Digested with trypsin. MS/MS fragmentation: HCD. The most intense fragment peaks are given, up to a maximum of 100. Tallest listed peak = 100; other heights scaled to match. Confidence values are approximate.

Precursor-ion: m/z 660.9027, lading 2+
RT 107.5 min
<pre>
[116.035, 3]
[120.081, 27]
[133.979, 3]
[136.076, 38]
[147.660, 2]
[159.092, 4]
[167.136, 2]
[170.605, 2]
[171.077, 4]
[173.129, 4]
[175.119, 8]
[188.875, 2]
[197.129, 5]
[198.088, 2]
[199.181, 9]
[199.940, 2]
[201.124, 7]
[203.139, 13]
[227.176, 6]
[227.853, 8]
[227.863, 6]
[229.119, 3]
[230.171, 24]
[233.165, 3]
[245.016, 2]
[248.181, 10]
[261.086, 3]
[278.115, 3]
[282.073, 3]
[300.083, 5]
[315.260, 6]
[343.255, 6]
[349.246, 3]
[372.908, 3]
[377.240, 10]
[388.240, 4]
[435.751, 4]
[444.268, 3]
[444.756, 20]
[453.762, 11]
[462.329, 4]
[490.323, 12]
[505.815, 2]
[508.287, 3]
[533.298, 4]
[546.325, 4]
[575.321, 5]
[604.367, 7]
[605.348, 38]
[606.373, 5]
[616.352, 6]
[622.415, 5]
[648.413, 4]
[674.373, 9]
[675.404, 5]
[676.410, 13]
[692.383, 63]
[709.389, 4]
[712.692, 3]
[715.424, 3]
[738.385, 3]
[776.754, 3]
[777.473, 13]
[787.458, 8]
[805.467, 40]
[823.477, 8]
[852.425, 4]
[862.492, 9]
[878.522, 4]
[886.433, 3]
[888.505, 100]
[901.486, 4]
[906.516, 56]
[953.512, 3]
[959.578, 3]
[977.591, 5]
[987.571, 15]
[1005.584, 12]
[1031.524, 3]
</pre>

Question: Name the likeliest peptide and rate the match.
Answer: (+229.16)-FLDSLTVLLA
Probability correct: 0.99

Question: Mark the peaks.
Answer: 120.081 = imm. F; 173.129 = internal SL-CO; 199.181 = internal LL-CO; 201.124 = internal SL; 203.139 = y2; 227.176 = internal LL; 229.119 = internal LD; 230.171 = tag ion; 349.246 = a1; 377.240 = b1; 462.329 = a2; 490.323 = b2; 605.348 = b3; 674.373 = b4-H2O; 692.383 = b4; 777.473 = a5; 787.458 = b5-H2O; 805.467 = b5; 878.522 = a6; 888.505 = b6-H2O; 906.516 = b6; 977.591 = a7; 987.571 = b7-H2O; 1005.584 = b7

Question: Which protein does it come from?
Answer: CDC45L (Cdc45, O96989), residues 566 to 575.

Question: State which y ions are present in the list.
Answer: y2.

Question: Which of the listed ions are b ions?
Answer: b1, b2, b3, b4, b5, b6 and b7.

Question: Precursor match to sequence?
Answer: Taking 660.9024 as the calculated m/z, the error equals +0.4 ppm.